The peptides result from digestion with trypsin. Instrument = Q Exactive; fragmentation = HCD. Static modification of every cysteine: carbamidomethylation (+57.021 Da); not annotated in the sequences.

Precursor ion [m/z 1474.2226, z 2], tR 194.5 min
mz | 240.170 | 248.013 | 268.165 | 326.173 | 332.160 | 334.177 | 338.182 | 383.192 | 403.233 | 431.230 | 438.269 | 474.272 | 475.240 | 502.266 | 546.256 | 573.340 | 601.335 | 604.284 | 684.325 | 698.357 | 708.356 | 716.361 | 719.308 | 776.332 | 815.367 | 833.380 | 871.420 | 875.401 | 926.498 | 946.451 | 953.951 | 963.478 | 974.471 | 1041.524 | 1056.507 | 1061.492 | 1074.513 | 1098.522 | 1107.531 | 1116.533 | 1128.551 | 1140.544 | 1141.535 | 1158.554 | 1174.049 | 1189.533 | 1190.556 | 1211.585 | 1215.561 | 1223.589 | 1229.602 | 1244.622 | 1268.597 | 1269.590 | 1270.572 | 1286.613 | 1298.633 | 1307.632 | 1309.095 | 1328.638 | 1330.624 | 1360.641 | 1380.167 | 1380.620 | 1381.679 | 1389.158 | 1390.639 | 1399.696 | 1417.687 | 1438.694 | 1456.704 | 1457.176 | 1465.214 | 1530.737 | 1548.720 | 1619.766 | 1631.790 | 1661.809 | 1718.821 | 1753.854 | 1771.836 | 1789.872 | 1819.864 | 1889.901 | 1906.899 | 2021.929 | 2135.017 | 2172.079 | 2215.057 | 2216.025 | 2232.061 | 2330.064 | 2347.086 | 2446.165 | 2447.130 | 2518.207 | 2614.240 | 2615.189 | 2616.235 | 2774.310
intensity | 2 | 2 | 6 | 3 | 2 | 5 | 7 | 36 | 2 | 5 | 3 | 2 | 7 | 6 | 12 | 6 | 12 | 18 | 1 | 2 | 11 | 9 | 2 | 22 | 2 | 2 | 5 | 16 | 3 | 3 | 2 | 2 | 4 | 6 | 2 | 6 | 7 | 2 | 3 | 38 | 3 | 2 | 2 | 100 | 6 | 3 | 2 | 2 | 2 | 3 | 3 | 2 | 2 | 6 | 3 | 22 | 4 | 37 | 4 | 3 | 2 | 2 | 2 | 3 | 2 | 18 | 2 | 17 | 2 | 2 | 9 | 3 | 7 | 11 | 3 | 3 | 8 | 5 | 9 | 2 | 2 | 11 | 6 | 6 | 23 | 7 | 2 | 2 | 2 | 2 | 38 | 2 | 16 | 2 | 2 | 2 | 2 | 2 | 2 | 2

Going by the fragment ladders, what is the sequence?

For precursor m/z 1474.2226 and charge 2+: neutral mass 2946.431 Da.

The y series goes from the C-terminus, and its starting value is water plus a proton (19.018):
y2 338.182: +319.164 = possibly R + Y (order not shown)
y3 475.240: +137.058 = H
y4 604.284: +129.044 = E
y5 719.308: +115.024 = D
y6 776.332: +57.024 = G
y7 875.401: +99.069 = V
y8 974.471: +99.070 = V
y9 1061.492: +87.021 = S
y10 1158.554: +97.062 = P
y11 1286.613: +128.059 = Q
y12 1399.696: +113.083 = L/I
y13 1530.737: +131.041 = M
y14 1631.790: +101.053 = T
y15 1718.821: +87.031 = S
y16 1819.864: +101.043 = T
y17 1906.899: +87.035 = S
y18 2021.929: +115.030 = D
y19 2135.017: +113.088 = L/I
y20 2232.061: +97.044 = P
y21 2347.086: +115.025 = D
y22 2446.165: +99.079 = V
y24 2614.240: +168.075 = possibly A + P (order not shown)
Between the last y ion and the whole peptide (MH+): 333.20 = unidentified residues

b ions in order from the N-terminus, measured from a proton (1.007):
b? 334.177: +333.170 = unidentified residues
b? 431.230: +97.053 = P
b? 502.266: +71.036 = A
b? 601.335: +99.069 = V
b? 716.361: +115.026 = D
b? 926.498: +210.137 = possibly L/I + P (order not shown)
b? 1041.524: +115.026 = D
b? 1128.551: +87.027 = S
b? 1229.602: +101.051 = T
b? 1417.687: +188.085 = possibly S + T (order not shown)
b? 1548.720: +131.033 = M
b? 1661.809: +113.089 = L/I
b? 1789.872: +128.063 = Q
b? 2172.079: +382.207 = unidentified residues

Putting the steps together: (333.170 Da)PAVDPLDSTSTMLQPSVVGDEH(319.164 Da). This is not a full sequence. Mass does not tell L from I, so L stands for either.

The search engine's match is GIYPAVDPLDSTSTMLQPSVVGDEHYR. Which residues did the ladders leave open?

- GIY: calculated 333.169, observed 333.170
- YR: calculated 319.164, observed 319.164
The whole peptide comes to 2946.407 Da, against 2946.431 measured.

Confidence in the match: 99%
Ion assignments:
y2	338.18
y3	475.24
y4	604.28
y5	719.31
y6	776.33
y7	875.40
y8	974.47
y9	1061.49
y10	1158.55
y11	1286.61
y12	1399.70
y13	1530.74
y14	1631.79
y15	1718.82
y16	1819.86
y17	1906.90
y17(2+)	953.95
y18	2021.93
y19	2135.02
y20	2232.06
y20(2+)	1116.53
y21	2347.09
y21(2+)	1174.05
y22	2446.17
y22(2+)	1223.59
y24	2614.24
y24(2+)	1307.63
y25(2+)	1389.16
b3	334.18
b4	431.23
b5	502.27
b6	601.34
b7	716.36
b9	926.50
b10	1041.52
b11	1128.55
b12	1229.60
b14	1417.69
b15	1548.72
b16	1661.81
b17	1789.87
b21	2172.08
y10-18	1140.54
y10-17	1141.54
y11-18	1268.60
y11-17	1269.59
y12-18	1381.68
y20-18(2+)	1107.53
y21-17	2330.06
b7-18	698.36
b12-18	1211.59
b13-18	1298.63
a4	403.23
a5	474.27
a6	573.34
precursor-18(2+)	1465.21
int. PAV	268.17
int. DPL	326.17
int. YPA	332.16
int. PAVD	383.19